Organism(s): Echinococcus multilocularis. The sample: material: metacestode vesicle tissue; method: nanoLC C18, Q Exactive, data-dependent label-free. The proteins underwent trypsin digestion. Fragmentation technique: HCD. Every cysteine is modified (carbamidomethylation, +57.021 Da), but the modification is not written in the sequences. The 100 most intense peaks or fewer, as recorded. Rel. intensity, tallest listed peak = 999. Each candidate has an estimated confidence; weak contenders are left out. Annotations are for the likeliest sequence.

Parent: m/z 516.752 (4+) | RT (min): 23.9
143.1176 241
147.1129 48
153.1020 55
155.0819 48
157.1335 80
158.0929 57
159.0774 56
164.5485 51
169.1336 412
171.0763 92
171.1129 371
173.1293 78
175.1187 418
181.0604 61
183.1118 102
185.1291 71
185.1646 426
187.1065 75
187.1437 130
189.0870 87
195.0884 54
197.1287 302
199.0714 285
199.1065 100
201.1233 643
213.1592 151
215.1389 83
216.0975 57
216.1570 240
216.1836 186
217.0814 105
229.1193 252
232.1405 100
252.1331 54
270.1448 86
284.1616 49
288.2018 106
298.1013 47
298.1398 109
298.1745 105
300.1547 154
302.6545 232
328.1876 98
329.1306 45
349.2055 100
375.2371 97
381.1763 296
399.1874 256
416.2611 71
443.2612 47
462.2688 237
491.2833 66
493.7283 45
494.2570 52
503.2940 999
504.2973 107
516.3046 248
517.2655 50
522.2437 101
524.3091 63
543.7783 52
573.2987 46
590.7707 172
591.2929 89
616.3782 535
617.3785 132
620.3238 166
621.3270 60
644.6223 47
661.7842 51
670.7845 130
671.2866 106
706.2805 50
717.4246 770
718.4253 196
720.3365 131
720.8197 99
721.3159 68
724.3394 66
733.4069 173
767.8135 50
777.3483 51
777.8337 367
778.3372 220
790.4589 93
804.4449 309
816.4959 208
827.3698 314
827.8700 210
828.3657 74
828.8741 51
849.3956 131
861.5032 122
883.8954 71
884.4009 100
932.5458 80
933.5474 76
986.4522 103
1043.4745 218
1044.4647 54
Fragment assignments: 175.1187 y1, 288.2018 y2, 375.2371 y3, 462.2688 y4, 849.3956 y7, 986.4522 y8, 493.7283 y8(2+), 1043.4745 y9, 522.2437 y9(2+), 590.7707 y10(2+), 670.7845 y11(2+), 777.8337 y13(2+), 827.3698 y14(2+), 883.8954 y15(2+), 199.1065 b2, 298.1745 b3, 158.0929 y1-NH3, 573.2987 y5-H2O, 661.7842 y11-H2O(2+), 171.1129 a2, 328.1876 IVD internal, 524.3091 PVIVD internal, 671.2866 y11(2+) 13C, 778.3372 y13(2+) 13C, 827.8700 y14(2+) 13C, 828.3657 y14(2+) 13C2, 828.8741 y14(2+) 13C3, 884.4009 y15(2+) 13C
Ranked matches: {"TPVIVDVCHGHEEESSIR": "secure, 99%"}
Chemical formula: C86H138N26O31S
Calculated mass: 2062.9742 Da
Backbone bonds with an ion: 13 of 17
Measured neutral mass: 2062.979 Da
Order not shown by the fragments: T1-P2, D6-V7
Likely also present: DLAIESSAVK [z=2] - 147.1129 y1, 229.1193 b2, 300.1547 b3, 491.2833 y5, 620.3238 y6, 733.4069 y7, 804.4449 y8